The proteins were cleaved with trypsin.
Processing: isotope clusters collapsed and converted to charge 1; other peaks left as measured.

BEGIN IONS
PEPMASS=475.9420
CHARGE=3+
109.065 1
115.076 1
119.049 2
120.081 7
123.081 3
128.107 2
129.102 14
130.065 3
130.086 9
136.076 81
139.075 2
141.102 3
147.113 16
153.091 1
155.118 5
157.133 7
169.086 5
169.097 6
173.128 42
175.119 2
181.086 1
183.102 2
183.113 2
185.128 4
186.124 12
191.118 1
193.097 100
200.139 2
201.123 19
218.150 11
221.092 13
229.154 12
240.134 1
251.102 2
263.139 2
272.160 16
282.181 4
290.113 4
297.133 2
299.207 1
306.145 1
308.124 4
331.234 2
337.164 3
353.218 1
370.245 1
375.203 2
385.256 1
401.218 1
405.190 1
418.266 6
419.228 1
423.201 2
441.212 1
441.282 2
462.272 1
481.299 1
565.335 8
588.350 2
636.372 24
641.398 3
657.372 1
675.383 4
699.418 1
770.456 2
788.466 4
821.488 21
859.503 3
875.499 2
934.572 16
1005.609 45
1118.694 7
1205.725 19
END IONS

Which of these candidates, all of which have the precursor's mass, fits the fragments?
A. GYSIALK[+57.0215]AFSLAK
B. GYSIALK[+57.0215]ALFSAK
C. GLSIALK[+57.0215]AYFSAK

Answer: A (GYSIALK[+57.0215]AFSLAK).

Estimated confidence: 90%
Annotated peaks: 120.081: F immonium; 129.102: y1-H2O; 130.086: y1-NH3; 136.076: Y immonium; 147.113: y1; 157.133: int IA-CO; 185.128: int IA; 193.097: a2; 200.139: y2-H2O; 201.123: y2-NH3; 218.150: y2; 221.092: b2; 251.102: int YS; 272.160: int SIA; 290.113: b3-H2O; 299.207: int LK[+57.0215]; 306.145: int AFS; 308.124: b3; 331.234: y3; 370.245: int ALK[+57.0215]; 418.266: y4; 419.228: int AFSL; 441.282: int ALK[+57.0215]A; 565.335: y5; 636.372: y6; 821.488: y7; 934.572: y8; 1005.609: y9; 1118.694: y10; 1205.725: y11